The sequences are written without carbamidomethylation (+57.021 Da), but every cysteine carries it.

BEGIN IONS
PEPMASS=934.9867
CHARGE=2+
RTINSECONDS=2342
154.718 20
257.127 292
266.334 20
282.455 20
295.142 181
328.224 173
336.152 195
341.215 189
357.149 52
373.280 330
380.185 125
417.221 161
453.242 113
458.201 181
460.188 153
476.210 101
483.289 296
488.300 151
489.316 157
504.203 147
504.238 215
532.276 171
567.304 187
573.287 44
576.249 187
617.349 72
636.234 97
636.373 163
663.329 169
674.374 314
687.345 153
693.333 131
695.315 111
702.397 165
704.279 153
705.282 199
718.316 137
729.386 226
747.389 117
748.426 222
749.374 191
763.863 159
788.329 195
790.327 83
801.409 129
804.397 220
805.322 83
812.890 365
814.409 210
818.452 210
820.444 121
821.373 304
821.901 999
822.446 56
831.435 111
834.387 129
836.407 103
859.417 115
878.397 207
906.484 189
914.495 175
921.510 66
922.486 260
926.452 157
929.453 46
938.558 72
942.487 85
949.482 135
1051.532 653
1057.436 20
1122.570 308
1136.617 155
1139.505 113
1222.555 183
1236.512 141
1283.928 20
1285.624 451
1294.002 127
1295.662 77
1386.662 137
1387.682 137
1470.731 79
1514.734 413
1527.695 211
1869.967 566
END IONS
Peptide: LIQQTYAETFGEDLLK 99%
Modified residues: none; Formula: C85H133N19O28; Explained intensity: 39%; Precursor neutral mass: 1867.959 Da; Order not fixed by the main ion series: T9-F10, L14-K16
Annotated peaks:
y14++	821.901
y9	1051.532
y11	1285.624
y13	1514.734
y14-H2O++	812.890
y3	373.280
y6	674.374
y10	1122.570
b4	483.289
y8	922.486
b6-H2O	729.386
b7	818.452
int. TYA	336.152
b5-NH3	567.304
y4	488.300
y12	1386.662
b7-NH3	801.409
b6	747.389
y8-NH3++	453.242
y5	617.349

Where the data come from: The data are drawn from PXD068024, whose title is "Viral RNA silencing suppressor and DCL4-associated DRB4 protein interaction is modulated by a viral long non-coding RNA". The sample was sourced from Nicotiana benthamiana. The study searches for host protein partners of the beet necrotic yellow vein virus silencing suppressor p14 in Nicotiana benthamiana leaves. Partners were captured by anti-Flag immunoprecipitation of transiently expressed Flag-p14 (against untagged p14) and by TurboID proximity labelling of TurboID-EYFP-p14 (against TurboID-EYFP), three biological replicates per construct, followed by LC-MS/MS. Sample conditions: material: leaf; treatment: TurboID-EYFP-p14 (bait); extract: streptavidin enrichment of biotinylated proteins; dose: 200 µM biotin; time: 40 h post-infiltration plus 6 h biotin; method: timsTOF Pro 2, DDA. Protease used: trypsin.